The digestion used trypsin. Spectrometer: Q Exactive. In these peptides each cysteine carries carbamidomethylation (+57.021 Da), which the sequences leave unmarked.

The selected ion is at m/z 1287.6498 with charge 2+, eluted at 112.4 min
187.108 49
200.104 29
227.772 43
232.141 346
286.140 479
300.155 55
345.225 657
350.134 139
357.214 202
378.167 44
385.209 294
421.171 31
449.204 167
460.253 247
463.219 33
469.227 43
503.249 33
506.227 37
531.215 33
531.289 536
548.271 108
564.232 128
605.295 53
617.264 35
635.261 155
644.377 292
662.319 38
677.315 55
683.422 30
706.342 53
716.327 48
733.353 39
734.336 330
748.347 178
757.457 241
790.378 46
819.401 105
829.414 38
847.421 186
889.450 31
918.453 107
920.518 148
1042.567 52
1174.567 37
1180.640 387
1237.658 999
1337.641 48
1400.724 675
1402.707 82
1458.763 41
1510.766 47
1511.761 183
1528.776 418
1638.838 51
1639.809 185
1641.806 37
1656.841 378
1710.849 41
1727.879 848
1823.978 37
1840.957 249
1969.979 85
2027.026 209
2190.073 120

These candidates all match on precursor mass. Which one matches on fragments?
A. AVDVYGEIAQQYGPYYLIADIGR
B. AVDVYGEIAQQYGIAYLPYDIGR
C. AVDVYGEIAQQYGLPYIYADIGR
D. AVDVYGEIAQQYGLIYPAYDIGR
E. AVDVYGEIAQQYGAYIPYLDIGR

A, sequence AVDVYGEIAQQYGPYYLIADIGR.

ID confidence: high
Labelled peaks: 200.10 is internal-AQ; 232.14 is y2; 286.14 is b3; 300.16 is internal-GEI; 345.23 is y3; 350.13 is internal-YGE; 357.21 is a4; 378.17 is internal-DVY; 385.21 is b4; 449.20 is internal-VYGE; 460.25 is y4; 463.22 is internal-YGEI; 531.29 is y5; 548.27 is b5; 605.30 is b6; 644.38 is y6; 706.34 is a7; 716.33 is b7-18; 734.34 is b7; 757.46 is y7; 829.41 is b8-18; 847.42 is b8; 918.45 is b9; 920.52 is y8; 1174.57 is b11; 1180.64 is y10; 1237.66 is y11; 1337.64 is b12; 1400.72 is y12; 1510.77 is y13-18; 1511.76 is y13-17; 1528.78 is y13; 1638.84 is y14-18; 1639.81 is y14-17; 1656.84 is y14; 1710.85 is y15-17; 1727.88 is y15; 1840.96 is y16; 2027.03 is y18; 2190.07 is y19